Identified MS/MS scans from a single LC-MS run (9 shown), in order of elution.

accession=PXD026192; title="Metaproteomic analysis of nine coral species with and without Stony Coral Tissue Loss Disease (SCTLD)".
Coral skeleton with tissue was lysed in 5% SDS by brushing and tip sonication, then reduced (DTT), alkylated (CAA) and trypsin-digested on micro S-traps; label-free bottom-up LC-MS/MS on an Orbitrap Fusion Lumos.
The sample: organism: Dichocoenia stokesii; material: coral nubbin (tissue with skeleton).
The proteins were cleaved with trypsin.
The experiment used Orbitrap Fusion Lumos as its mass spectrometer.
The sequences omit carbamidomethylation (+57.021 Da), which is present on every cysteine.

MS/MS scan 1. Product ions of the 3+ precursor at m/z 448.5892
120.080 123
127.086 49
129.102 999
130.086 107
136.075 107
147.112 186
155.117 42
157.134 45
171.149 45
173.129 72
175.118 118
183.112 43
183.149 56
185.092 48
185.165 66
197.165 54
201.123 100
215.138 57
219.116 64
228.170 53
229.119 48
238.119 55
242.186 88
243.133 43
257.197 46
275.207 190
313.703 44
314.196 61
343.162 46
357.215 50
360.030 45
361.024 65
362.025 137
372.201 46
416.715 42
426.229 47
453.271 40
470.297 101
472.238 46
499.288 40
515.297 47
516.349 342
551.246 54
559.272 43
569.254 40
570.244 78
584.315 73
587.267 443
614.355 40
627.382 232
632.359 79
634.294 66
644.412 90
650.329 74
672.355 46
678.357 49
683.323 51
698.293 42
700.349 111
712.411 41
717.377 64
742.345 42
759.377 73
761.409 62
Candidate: KVEDDIQGALKK, probability 0.99
Peak identities: 129.102 is y1-H2O+ | 130.086 is y1-NH3+ | 147.112 is y1+ | 228.170 is b2+ | 257.197 is y2-H2O+ | 275.207 is y2+ | 314.196 is y6-NH3++ | 357.215 is b3+ | 472.238 is b4+ | 516.349 is y5+ | 559.272 is a5+ | 569.254 is b5-H2O+ | 570.244 is b5-NH3+ | 587.267 is b5+ | 627.382 is y6-NH3+ | 644.412 is y6+ | 672.355 is a6+ | 683.323 is b6-NH3+ | 700.349 is b6+

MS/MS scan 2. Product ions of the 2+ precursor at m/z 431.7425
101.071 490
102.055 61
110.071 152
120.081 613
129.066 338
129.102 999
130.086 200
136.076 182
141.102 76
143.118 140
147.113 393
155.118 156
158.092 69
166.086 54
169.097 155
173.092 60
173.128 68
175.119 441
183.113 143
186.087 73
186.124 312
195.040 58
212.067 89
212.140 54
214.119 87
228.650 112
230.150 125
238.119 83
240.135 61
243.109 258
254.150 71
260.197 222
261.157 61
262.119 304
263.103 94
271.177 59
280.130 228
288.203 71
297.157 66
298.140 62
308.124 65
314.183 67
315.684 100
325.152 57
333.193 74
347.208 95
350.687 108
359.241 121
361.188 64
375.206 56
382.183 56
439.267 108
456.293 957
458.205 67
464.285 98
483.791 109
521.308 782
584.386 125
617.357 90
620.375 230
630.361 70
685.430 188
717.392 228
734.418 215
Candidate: GANVGGFLK, probability 0.99
Peak identities: 101.071 is a2+ | 120.081 is imm F | 129.066 is b2+ | 129.102 is y1-H2O+ | 130.086 is y1-NH3+ | 147.113 is y1+ | 214.119 is int. VGG | 243.109 is b3+ | 260.197 is y2+ | 261.157 is y5++ | 262.119 is int. GGF | 325.152 is b4-NH3+ | 361.188 is int. VGGF | 464.285 is y4+ | 521.308 is y5+ | 620.375 is y6+ | 717.392 is y7-NH3+ | 734.418 is y7+

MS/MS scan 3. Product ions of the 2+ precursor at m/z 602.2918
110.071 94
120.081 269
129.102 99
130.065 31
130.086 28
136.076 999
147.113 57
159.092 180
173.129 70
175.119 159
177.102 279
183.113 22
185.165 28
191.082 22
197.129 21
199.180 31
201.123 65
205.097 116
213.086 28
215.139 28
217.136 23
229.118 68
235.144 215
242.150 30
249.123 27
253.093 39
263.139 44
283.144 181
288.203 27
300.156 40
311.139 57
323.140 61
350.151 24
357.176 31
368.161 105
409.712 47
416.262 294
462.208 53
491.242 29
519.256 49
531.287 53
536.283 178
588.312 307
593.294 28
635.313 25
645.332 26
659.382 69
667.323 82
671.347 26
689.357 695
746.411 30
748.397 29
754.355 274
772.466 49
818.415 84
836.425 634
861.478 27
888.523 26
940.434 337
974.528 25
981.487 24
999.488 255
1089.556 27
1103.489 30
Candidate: GFYFTGDGALR, probability 0.99
Peak identities: 120.081 is imm F | 136.076 is imm Y | 175.119 is y1+ | 177.102 is a2+ | 205.097 is b2+ | 242.150 is int. GAL | 249.123 is int. FT | 283.144 is int. FY-CO | 288.203 is y2+ | 311.139 is int. FY | 350.151 is b3-H2O+ | 357.176 is int. DGAL | 368.161 is b3+ | 409.712 is y8-H2O++ | 416.262 is y4+ | 491.242 is y9-H2O++ | 531.287 is y5+ | 588.312 is y6+ | 671.347 is y7-H2O+ | 689.357 is y7+ | 818.415 is y8-H2O+ | 836.425 is y8+ | 981.487 is y9-H2O+ | 999.488 is y9+

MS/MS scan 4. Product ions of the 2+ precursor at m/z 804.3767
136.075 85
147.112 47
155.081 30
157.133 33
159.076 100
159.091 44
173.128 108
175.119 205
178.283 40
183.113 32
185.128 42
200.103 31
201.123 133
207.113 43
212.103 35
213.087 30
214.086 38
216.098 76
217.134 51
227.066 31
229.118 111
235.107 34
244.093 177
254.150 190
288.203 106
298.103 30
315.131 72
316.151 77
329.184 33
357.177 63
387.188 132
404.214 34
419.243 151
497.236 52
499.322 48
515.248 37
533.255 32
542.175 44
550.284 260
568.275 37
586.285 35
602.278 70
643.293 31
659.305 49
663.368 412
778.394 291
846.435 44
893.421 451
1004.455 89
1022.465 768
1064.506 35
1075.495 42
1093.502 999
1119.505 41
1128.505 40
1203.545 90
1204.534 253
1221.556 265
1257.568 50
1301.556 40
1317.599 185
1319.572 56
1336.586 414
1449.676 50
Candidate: ASLDQAEDDIMMLR, probability 0.99
Peak identities: 159.076 is b2+ | 173.128 is int. SL-CO | 175.119 is y1+ | 183.113 is int. SL-H2O | 200.103 is int. QA | 201.123 is int. SL | 216.098 is int. DQ-CO | 229.118 is int. LD | 244.093 is int. DQ | 254.150 is b3-H2O+ | 288.203 is y2+ | 315.131 is int. DQA | 316.151 is int. SLD | 357.177 is int. LDQ | 387.188 is b4+ | 419.243 is y3+ | 497.236 is b5-H2O+ | 515.248 is b5+ | 533.255 is y4-NH3+ | 550.284 is y4+ | 568.275 is b6-H2O+ | 586.285 is b6+ | 602.278 is y10-H2O++ | 663.368 is y5+ | 778.394 is y6+ | 893.421 is y7+ | 1004.455 is y8-H2O+ | 1022.465 is y8+ | 1075.495 is y9-H2O+ | 1093.502 is y9+ | 1203.545 is y10-H2O+ | 1204.534 is y10-NH3+ | 1221.556 is y10+ | 1319.572 is y11-NH3+ | 1336.586 is y11+ | 1449.676 is y12+

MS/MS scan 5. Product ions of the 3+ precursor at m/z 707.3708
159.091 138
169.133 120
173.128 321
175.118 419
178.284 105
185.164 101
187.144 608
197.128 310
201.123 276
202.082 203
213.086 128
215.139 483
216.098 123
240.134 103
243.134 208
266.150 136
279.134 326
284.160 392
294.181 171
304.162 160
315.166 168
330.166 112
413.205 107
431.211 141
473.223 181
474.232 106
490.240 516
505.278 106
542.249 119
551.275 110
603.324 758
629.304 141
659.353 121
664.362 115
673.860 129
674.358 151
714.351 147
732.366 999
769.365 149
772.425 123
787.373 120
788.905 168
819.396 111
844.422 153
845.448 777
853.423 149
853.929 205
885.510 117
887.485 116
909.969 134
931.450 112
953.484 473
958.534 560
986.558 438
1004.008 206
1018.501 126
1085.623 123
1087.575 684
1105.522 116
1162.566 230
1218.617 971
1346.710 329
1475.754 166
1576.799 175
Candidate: LTSLETEKMELLELWER, probability 0.99
Peak identities: 159.091 is imm W | 173.128 is int. SL-CO | 175.118 is y1+ | 187.144 is a2+ | 197.128 is b2-H2O+ | 201.123 is int. SL | 215.139 is b2+ | 243.134 is int. LE | 284.160 is b3-H2O+ | 304.162 is y2+ | 330.166 is int. SLE | 431.211 is int. TSLE | 473.223 is int. LETE | 490.240 is y3+ | 603.324 is y4+ | 673.860 is y10++ | 674.358 is y10++ M+1 | 714.351 is y5-H2O+ | 732.366 is y5+ | 788.905 is y12++ | 844.422 is y13-H2O++ | 845.448 is y6+ | 853.423 is y13++ | 853.929 is y13++ M+1 | 909.969 is y14++ | 953.484 is y15++ | 958.534 is y7+ | 1004.008 is y16++ | 1087.575 is y8+ | 1162.566 is b10+ | 1218.617 is y9+ | 1346.710 is y10+ | 1475.754 is y11+ | 1576.799 is y12+

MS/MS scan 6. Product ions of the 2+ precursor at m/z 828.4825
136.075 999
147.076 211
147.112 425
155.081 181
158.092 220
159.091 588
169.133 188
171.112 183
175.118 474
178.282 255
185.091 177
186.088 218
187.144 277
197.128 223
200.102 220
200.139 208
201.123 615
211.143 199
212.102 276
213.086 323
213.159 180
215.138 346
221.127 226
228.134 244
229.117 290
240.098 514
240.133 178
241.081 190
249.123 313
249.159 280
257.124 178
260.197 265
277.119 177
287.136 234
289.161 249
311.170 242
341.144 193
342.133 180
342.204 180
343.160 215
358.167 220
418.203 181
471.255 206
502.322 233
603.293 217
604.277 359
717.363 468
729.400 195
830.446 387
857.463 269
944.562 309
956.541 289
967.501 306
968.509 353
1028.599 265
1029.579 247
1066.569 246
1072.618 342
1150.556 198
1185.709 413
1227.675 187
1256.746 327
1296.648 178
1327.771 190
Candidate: ITNAALQTELVEILK, probability 0.99
Peak identities: 147.112 is y1+ | 187.144 is a2+ | 197.128 is b2-H2O+ | 215.138 is b2+ | 257.124 is int. NAA | 260.197 is y2+ | 287.136 is int. TNA | 311.170 is b3-H2O+ | 471.255 is b5+ | 502.322 is y4+ | 944.562 is y8+ | 1072.618 is y9+ | 1185.709 is y10+ | 1256.746 is y11+ | 1327.771 is y12+

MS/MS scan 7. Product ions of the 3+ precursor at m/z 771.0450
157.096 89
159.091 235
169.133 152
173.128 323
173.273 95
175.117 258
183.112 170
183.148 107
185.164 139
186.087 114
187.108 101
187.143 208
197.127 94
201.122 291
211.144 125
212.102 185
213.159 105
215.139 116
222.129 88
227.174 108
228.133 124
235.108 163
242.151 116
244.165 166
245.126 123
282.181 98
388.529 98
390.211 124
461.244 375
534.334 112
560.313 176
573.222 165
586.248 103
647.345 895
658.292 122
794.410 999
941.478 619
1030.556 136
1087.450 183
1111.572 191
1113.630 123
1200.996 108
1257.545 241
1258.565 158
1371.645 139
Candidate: DGDDGIQKEELGLFFSVAQSR, probability 0.99
Peak identities: 175.117 is y1+ | 187.108 is int. SV | 235.108 is int. FS | 245.126 is y2-NH3+ | 390.211 is y3+ | 461.244 is y4+ | 560.313 is y5+ | 647.345 is y6+ | 794.410 is y7+ | 941.478 is y8+ | 1087.450 is b10+ | 1111.572 is y10+ | 1257.545 is b12+

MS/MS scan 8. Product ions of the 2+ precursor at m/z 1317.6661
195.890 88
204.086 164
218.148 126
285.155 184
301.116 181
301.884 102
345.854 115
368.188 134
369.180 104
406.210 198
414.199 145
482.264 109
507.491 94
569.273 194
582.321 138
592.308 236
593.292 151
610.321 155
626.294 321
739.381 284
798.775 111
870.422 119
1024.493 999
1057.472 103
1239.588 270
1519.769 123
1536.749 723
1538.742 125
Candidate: ENGLLTLTGAQPSLGGTPGMLGYGMAK, probability 0.90
Peak identities: 218.148 is y2+ | 285.155 is int. NGL | 301.116 is b3+ | 406.210 is y4+ | 414.199 is b4+ | 569.273 is y5+ | 610.321 is b6-H2O+ | 626.294 is y6+ | 739.381 is y7+ | 870.422 is y8+ | 1024.493 is y10+ | 1239.588 is y13+ | 1536.749 is y16+

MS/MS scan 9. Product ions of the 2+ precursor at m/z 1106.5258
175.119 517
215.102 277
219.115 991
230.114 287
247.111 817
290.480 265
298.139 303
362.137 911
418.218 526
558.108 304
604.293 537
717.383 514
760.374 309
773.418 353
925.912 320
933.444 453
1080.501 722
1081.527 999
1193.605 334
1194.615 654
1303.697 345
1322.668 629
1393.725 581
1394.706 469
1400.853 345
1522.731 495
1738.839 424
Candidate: M[+15.9949]VDLDTEAQLFSEIWGWR, probability 0.90
Peak identities: 175.119 is y1+ | 215.102 is int. VD | 219.115 is a2+ | 247.111 is b2+ | 298.139 is b3-CH4SO+ | 362.137 is b3+ | 418.218 is y3+ | 604.293 is y4+ | 717.383 is y5+ | 933.444 is y7+ | 1193.605 is y9+